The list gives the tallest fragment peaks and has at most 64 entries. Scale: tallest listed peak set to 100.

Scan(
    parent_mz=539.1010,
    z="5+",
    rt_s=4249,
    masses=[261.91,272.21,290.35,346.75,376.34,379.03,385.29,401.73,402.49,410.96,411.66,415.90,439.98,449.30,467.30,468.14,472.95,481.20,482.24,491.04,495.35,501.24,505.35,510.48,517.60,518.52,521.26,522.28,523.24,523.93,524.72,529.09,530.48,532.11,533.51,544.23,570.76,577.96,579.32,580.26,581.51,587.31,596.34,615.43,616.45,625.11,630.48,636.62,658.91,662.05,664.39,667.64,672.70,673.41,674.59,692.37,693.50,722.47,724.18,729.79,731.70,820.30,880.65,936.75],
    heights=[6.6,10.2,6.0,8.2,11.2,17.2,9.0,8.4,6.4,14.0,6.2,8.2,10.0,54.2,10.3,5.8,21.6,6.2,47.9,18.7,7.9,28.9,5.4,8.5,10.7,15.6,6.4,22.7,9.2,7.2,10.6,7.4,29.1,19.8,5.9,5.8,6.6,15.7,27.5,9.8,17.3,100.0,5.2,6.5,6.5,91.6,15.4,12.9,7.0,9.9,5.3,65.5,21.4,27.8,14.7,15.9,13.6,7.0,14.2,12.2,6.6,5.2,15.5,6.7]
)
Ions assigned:
| m/z | ion |
|---|---|
| 272.21 | y2 +PR |
| 385.29 | y3 +I |
| 522.28 | y4 +H |
| 579.32 | y5 +G |
| 290.35 | y5 2+ |
| 692.37 | y6 +I |
| 346.75 | y6 2+ |
| 467.30 | y8 2+ +IQ |
| 596.34 | y10 2+ +EE |
| 625.11 | y11 2+ +G |
| 731.70 | y13 2+ +NV |
| 482.24 | b10 3+ |
| 936.75 | b14 2+ |
| 667.64 | b15 3+ +Q |
| 495.35 | a2 |
| 587.31 | b13 3+ or y10-H2O 2+ |
| 580.26 | y5 isotope |
Proposed peptide: (tmt)-HRPRPYPPNVGEEIQIGHIPR - secure, 99%
Elemental formula: C118[13C]4H192N37[15N]O31 | Backbone bonds with an ion: 10 of 20 | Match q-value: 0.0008 | Protein match: Fibronectin (FN1, P02751) | Taxon: Homo sapiens | Neutral mass: 2690.469 Da

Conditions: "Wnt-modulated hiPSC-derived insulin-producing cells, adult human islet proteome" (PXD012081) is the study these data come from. The sample is from Homo sapiens. Sample conditions: run type: fraction series; material: hiPSC-derived pancreatic endocrine cells and adult pancreatic islets (mixed in TMT pool); extract: basic pH reversed-phase peptide fraction. Enzymatic digestion was performed using trypsin. Instrument: Orbitrap Fusion (fragmentation by CID). Fragments were measured at unit resolution, so match them within 0.5 m/z.